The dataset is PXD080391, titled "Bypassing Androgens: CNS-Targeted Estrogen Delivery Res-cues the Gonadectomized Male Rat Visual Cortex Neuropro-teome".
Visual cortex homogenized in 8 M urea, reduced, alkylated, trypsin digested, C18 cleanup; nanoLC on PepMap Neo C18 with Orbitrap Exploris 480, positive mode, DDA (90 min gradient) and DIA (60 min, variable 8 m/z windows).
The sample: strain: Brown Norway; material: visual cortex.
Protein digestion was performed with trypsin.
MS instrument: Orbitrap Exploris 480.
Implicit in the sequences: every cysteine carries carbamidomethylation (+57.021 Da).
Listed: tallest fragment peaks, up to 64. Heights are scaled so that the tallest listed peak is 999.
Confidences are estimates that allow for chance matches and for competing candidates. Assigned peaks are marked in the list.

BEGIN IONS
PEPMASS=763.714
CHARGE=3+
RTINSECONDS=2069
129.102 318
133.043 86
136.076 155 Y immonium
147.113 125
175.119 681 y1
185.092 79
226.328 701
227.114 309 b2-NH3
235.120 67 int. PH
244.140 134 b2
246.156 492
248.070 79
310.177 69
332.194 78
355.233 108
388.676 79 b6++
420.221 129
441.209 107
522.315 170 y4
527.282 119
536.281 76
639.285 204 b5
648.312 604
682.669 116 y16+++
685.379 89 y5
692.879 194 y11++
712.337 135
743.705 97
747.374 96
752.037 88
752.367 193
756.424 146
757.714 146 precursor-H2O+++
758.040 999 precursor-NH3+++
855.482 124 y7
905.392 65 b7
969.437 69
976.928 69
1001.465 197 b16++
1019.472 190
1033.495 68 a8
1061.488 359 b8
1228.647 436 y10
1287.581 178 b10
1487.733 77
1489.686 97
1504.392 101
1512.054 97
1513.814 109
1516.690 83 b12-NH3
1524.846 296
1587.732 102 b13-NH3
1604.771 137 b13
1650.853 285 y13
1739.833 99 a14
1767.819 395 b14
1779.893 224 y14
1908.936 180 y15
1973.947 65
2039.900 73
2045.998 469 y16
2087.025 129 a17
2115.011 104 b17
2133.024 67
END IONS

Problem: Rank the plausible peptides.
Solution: SRHEEHERPEFVAYPHLR
Conf.: 99%